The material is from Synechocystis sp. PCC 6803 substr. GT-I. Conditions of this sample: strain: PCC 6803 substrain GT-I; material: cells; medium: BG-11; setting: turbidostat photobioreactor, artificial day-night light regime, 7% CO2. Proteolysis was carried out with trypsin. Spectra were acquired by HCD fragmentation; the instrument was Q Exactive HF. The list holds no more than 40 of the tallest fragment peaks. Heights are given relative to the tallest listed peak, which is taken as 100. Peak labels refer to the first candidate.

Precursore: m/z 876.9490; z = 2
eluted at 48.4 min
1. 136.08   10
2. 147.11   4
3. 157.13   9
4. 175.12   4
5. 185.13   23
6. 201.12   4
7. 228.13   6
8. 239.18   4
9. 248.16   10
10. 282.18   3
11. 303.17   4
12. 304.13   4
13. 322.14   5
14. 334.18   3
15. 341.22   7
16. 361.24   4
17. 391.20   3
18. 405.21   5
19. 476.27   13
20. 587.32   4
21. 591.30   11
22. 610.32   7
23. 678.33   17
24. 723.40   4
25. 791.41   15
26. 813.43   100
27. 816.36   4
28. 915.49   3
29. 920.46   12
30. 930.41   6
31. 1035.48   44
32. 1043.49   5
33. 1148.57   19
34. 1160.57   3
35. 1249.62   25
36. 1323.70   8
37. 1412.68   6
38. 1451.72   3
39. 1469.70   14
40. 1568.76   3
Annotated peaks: 147.11 y1 +K; 248.16 y2 +T; 361.24 y3 +I; 476.27 y4 +D; 591.30 y5 +N(deam); 678.33 y6 +S; 791.41 y7 +I; 920.46 y8 +E; 1035.48 y9 +N(deam); 1148.57 y10 +L; 1249.62 y11 +T; 1412.68 y12 +Y; 1469.70 y13 +G; 1568.76 y14 +V; 185.13 b2 +LA; 341.22 b4 +VG; 587.32 b6-H2O; 157.13 a2; 201.12 int(IS); 228.13 int(AVG); 304.13 int(GYT-H2O); 322.14 int(GYT); 391.20 int(AVGY); 136.08 immonium Y
Matches: {"LAVGYTLN(deam)EISN(deam)DITK": "99%"}
PTMs: deamidation on N8 and deamidation on N12
Theoretical neutral mass: 1751.8829 Da
Matched intensity: 62%
Bond coverage: 14 of 15
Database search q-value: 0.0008
Protein's organism: Synechocystis sp.
Precursor neutral mass: 1751.883 Da
Order not fixed by the main ion series: L1-A2